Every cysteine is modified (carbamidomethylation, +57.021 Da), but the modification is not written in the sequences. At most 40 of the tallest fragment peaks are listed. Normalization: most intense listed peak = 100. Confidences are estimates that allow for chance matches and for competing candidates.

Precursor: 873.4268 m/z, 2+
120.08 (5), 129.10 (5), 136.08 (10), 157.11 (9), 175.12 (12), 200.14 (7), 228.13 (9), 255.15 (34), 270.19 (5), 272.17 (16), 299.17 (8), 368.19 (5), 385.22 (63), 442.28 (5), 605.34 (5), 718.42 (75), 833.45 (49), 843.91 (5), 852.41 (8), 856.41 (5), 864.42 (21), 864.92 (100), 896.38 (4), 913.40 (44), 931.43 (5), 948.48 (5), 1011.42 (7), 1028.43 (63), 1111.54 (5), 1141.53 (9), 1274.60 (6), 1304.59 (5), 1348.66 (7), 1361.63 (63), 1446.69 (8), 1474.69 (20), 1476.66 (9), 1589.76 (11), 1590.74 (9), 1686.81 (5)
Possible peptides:
1) RLDSYYDDLYGLPR, very strong
Modifications: none; Mass error: -1.7 ppm; Share of listed intensity explained: 87%; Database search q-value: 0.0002; From protein: Formylmethanofuran dehydrogenase subunit A (EHO51_19140, A0A3G8MBG9); Position in protein: 509-522; Order not shown by the fragments: R1-L2, G11-L12
Peaks accounted for: parent-NH3^2 864.92; y6 718.42; y11 1361.63; b3 385.22; b8 1028.43; y7 833.45; b7 913.40; y2-NH3 255.15; parent-H2O^2 864.42; b12 1474.69; y2 272.17; y1 175.12; imm. Y 136.08; b9 1141.53; y12 1476.66; y1-H2O 157.11; a12 1446.69; y10 1274.60; b2 270.19; y4 442.28; y8 948.48; y9 1111.54; y5 605.34; b10 1304.59; b3-NH3 368.19; b7-NH3 896.38

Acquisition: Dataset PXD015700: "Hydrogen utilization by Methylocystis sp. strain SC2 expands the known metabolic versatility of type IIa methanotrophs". Taxon: Methylocystis hydrogenophila. Recorded for this sample: strain: SC2; material: cells. Protein digestion was performed with trypsin. Which instrument? Q Exactive.